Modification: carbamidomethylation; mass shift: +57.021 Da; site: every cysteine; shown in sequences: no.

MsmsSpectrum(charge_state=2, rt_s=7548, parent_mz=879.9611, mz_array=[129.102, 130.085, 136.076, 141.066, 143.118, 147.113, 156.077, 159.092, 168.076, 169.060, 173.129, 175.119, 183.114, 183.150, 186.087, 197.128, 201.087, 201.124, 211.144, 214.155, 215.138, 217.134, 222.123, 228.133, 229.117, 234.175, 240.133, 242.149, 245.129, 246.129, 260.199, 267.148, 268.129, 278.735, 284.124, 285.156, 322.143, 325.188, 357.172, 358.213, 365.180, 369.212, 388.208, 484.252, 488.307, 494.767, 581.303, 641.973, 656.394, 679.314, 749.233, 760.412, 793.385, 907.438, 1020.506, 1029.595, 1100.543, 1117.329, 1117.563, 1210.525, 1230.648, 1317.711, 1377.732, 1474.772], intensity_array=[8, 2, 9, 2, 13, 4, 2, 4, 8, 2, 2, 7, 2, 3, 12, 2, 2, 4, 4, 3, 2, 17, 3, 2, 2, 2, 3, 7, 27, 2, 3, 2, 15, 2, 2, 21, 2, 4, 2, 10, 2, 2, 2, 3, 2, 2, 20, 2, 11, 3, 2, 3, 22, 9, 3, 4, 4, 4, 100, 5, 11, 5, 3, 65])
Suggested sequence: QGVPFLPLNPDFSATR, probability 99%
Calculated mass: 1757.9101 Da
Share of listed intensity explained: 71%
Neutral mass: 1757.908 Da
Stretches of unproven order: Q1-G2, P4-F5, L8-N9, P10-D11, F12-T15
What each peak is: y10 = 1117.563, y13 = 1474.772, PF internal = 245.129, y7 = 793.385, b3 = 285.156, y5 = 581.303, PF-28 internal = 217.134, b3-17 = 268.129, b2 = 186.087, y11 = 1230.648, PFL internal = 358.213, b2-18 = 168.076, y1 = 175.119, y10-17 = 1100.543, LP internal = 211.144, PLN internal = 325.188, y9 = 1020.506, LP-28 internal = 183.150, b3-18 = 267.148, b4-17 = 365.180, VP internal = 197.128, LN internal = 228.133, b2-17 = 169.060

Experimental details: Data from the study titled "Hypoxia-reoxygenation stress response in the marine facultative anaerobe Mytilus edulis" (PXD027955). Species: Mytilus edulis. Digestion enzyme: trypsin. Analysis was carried out on Q Exactive.